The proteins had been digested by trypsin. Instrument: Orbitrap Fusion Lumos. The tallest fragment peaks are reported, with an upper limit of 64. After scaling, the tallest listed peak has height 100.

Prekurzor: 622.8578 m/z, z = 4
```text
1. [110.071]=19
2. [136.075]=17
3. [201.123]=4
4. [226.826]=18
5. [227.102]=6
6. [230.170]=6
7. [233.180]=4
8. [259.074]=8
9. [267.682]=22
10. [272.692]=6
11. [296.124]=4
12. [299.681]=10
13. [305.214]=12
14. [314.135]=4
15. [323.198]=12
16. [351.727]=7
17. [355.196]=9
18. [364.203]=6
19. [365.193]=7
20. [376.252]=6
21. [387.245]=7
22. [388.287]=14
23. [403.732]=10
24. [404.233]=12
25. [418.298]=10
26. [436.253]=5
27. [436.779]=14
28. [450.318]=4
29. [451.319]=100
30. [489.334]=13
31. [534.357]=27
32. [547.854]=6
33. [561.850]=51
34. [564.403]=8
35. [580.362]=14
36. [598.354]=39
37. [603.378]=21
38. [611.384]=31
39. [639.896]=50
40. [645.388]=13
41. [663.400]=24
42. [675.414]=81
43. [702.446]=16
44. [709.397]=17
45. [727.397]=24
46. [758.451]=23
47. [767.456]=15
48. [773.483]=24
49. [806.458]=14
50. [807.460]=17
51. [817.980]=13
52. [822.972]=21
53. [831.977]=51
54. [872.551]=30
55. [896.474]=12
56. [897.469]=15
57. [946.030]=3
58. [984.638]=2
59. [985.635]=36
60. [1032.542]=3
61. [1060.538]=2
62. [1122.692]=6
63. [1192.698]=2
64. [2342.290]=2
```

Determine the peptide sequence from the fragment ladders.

Charge 4+ and m/z 622.8578 put the neutral mass of the precursor at 2487.402 Da.

y ions, from the C-terminus, starting at water plus a proton (19.018):
y1 451.319: +432.301 = K(+304.21)
y2 598.354: +147.035 = M(+15.99)
y3 727.397: +129.043 = E
From the end of the y ladder to the whole peptide (MH+): 1761.01 = an unread stretch

Series: b; read from: N-terminus; start: a proton (1.007):
b1 418.298: +417.291 = L/I with the terminal +304.21
b2 489.334: +71.036 = A
b 603.378: +114.044 = a mass that would fit N, or G + G
b 702.446: +99.068 = V
b 773.483: +71.037 = A
b 872.551: +99.068 = V
b 985.635: +113.084 = L/I
b 1122.692: +137.057 = H

From b 1122.692, y 727.397 and the neutral mass: 639.33 = an unread stretch

These singly charged ions give only part of the sequence: (tmtpro)-LA<114.044>VAVLH<639.33>EM(ox)K(tmtpro). Read L as L or I.

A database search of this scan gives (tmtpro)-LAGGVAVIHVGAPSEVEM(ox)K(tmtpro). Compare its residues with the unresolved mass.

GG weighs 114.043, for the gap of 114.044.
VGAPSEV weighs 639.323, for the gap of 639.33.
Whole peptide: calculated 2487.402 Da, measured 2487.402.

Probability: 99%
Matched peaks: imm H at 110.071; y2-CH4SO++ at 267.682; PSE-H2O internal at 296.124; y2++ at 299.681; cleaved tag at 305.214; PSE internal at 314.135; y3-H2O++ at 355.196; y3++ at 364.203; HVGA internal at 365.193; b1 at 418.298; y1 at 451.319; b2 at 489.334; y2-CH4SO at 534.357; b9++ at 561.850; y2 at 598.354; b4 at 603.378; b10++ at 611.384; b11++ at 639.896; y3-CH4SO at 663.400; b12++ at 675.414; b5 at 702.446; y3 at 727.397; b14-H2O++ at 758.451; b14++ at 767.456; b6 at 773.483; b15-H2O++ at 822.972; b15++ at 831.977; b7 at 872.551; b17++ at 946.030; b8 at 985.635; b9 at 1122.692